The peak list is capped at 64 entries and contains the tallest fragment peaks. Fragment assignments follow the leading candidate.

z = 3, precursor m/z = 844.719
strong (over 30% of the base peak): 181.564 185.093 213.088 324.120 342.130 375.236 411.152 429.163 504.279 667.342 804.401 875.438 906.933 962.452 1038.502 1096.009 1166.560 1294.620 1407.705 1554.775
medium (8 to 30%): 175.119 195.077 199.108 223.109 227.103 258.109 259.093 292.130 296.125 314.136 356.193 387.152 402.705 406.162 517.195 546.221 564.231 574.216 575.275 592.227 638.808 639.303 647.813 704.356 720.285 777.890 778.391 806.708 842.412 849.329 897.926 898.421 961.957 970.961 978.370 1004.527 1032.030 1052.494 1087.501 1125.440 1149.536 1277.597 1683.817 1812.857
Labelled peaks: [(175.119, "y1"), (375.236, "y3"), (504.279, "y4"), (667.342, "y5"), (804.401, "y6"), (402.705, "y6(2+)"), (875.438, "y7"), (1038.502, "y8"), (1166.560, "y9"), (1294.620, "y10"), (647.813, "y10(2+)"), (1407.705, "y11"), (704.356, "y11(2+)"), (1554.775, "y12"), (777.890, "y12(2+)"), (1683.817, "y13"), (842.412, "y13(2+)"), (1812.857, "y14"), (906.933, "y14(2+)"), (970.961, "y15(2+)"), (1052.494, "y16(2+)"), (1096.009, "y17(2+)"), (213.088, "b2"), (342.130, "b3"), (429.163, "b4"), (592.227, "b5"), (720.285, "b6"), (849.329, "b7"), (978.370, "b8"), (1125.440, "b9"), (1149.536, "y9-NH3"), (575.275, "y9-NH3(2+)"), (1277.597, "y10-NH3"), (638.808, "y10-H2O(2+)"), (639.303, "y10-NH3(2+)"), (897.926, "y14-H2O(2+)"), (898.421, "y14-NH3(2+)"), (961.957, "y15-H2O(2+)"), (962.452, "y15-NH3(2+)"), (1087.501, "y17-NH3(2+)"), (195.077, "b2-H2O"), (324.120, "b3-H2O"), (411.152, "b4-H2O"), (574.216, "b5-H2O"), (185.093, "a2"), (314.136, "a3"), (564.231, "a5"), (199.108, "internal PE-CO"), (227.103, "internal PE"), (258.109, "internal QE"), (259.093, "internal EE"), (292.130, "internal YQ"), (387.152, "internal QEE"), (406.162, "internal EEF"), (778.391, "y12(2+) isotope")]
Assignment: DPESYQEEFLQQYAHYESLR [0.98]
Mods: none
Share of listed intensity explained: 93%
Cleavages seen: 17 of 19
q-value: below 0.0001
From protein: Protein SDA1 (SDA1, P53313)
Location: 24-43
Protein's organism: Saccharomyces cerevisiae

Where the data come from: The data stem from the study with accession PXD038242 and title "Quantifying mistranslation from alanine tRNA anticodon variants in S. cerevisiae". Sample: Saccharomyces cerevisiae. Sample conditions: material: cells; medium: medium lacking leucine and uracil. Digest: trypsin. Spectra from Orbitrap Eclipse, fragmentation method HCD.